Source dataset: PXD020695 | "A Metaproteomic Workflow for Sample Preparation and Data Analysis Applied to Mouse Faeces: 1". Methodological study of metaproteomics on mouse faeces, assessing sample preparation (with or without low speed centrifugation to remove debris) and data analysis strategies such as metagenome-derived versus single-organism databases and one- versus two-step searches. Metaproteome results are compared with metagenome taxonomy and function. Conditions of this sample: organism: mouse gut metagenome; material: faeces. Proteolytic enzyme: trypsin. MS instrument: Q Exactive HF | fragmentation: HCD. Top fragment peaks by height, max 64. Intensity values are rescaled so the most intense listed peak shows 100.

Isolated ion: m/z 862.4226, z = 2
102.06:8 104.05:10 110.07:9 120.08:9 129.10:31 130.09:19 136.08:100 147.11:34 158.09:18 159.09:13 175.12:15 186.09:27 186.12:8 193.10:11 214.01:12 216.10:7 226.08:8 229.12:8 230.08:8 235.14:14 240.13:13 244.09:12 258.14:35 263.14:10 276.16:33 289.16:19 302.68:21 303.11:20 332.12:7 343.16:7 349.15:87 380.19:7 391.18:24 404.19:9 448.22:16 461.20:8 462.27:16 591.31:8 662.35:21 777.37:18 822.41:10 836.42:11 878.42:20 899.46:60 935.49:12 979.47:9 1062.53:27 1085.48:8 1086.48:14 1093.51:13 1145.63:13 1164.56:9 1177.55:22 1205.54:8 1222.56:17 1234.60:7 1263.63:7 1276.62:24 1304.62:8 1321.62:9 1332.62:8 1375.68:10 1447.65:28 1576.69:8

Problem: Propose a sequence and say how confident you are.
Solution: NAYVVDYPVALDDNR
P(correct): 0.99
Other possibilities: nothing close

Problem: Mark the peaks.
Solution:
136.08: Y immonium
349.15: b(3)
899.46: y(8)
186.09: b(2)
1062.53: y(9)
1276.62: y(11)
1177.55: y(10)
289.16: y(2)
158.09: a(2)
448.22: b(4)
175.12: y(1)
1375.68: y(12)
404.19: y(3)
332.12: b(3)-17

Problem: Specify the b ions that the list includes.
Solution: b2, b3 and b4.

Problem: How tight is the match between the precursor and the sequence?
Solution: The calculated value is m/z 862.4179, and the resulting error is +5.4 ppm.

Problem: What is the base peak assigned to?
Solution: You are looking at Y immonium at m/z 136.08, which corresponds to the immonium ion of tyrosine.